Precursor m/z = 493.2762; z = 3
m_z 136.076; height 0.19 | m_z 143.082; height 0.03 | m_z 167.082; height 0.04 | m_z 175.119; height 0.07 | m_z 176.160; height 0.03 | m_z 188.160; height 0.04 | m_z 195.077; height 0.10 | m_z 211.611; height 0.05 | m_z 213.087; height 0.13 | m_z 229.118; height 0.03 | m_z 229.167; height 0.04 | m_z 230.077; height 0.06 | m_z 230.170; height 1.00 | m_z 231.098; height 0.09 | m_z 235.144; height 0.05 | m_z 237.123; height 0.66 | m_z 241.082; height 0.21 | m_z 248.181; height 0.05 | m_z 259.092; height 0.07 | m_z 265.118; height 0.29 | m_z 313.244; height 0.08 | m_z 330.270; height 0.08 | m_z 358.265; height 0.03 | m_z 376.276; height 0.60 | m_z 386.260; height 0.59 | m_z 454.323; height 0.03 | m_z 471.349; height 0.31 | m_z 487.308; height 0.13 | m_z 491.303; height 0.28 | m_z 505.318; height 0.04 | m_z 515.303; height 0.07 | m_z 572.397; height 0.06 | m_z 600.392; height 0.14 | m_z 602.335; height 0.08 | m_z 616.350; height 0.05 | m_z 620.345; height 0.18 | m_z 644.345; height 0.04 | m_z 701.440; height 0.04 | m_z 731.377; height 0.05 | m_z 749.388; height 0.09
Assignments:
376.276: y1+ +K[TMT6plex]
491.303: y2+ +D
620.345: y3+ +E
749.388: y4+ +E
471.349: b2+ +LK[TMT6plex]
600.392: b3+ +E
358.265: y1-H2O+
602.335: y3-H2O+
731.377: y4-H2O+
454.323: b2-NH3+
572.397: a3+
616.350: internal-K[TMT6plex]EE
230.170: intact tag
Possible identities:
#1 LK[TMT6plex]EEEEDK[TMT6plex], probability 99%
Elemental formula: C58[13C]8H110N12[15N]2O23
Error: -0.7 ppm
Share of listed intensity explained: 47%
Taxon: Mus musculus
Neutral mass: 1476.807 Da

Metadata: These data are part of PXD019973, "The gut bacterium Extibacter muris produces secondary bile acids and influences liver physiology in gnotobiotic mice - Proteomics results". The sample material stems from Mus musculus. Sample conditions: material: liver. Peptides were generated by digestion with trypsin. The mass spectrometer used for acquisition was Q Exactive HF.